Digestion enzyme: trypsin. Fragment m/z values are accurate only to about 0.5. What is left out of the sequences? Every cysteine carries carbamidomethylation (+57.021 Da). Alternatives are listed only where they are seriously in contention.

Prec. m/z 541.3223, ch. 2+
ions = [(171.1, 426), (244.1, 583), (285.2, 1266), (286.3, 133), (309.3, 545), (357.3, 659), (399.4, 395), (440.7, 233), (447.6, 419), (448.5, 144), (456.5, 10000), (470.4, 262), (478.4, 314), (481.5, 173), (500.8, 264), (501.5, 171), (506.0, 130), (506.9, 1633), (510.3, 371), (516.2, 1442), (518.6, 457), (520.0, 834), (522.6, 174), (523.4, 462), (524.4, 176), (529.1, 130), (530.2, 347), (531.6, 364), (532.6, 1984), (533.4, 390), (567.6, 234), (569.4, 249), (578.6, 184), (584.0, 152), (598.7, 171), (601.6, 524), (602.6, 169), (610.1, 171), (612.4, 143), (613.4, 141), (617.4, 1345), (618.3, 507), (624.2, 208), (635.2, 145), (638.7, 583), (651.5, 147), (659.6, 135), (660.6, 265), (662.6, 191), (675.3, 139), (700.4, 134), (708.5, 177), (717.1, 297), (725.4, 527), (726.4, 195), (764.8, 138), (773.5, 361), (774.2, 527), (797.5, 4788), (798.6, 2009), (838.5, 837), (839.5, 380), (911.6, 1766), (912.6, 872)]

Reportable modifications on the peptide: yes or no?
No reportable modification.

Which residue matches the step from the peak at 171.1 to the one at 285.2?
Between the peaks lies a gap of 114.1, matching asparagine (N), for which the residue mass is 114.0.

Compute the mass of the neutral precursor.
With 1.00728 as the proton mass, (m/z − 1.00728) × 2 = 1080.630 Da.

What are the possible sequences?
GINPVMLLPK
Probability: 0.99

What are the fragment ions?
456.5 (y8++) | 797.5 (y7) | 798.6 (y7 M+1) | 532.6 (parent-H2O++) | 911.6 (y8) | 285.2 (b3) | 912.6 (y8 M+1) | 838.5 (b8) | 357.3 (y3) | 244.1 (y2) | 725.4 (b7) | 171.1 (b2) | 399.4 (y7++) | 839.5 (b8 M+1) | 470.4 (y4) | 726.4 (b7 M+1)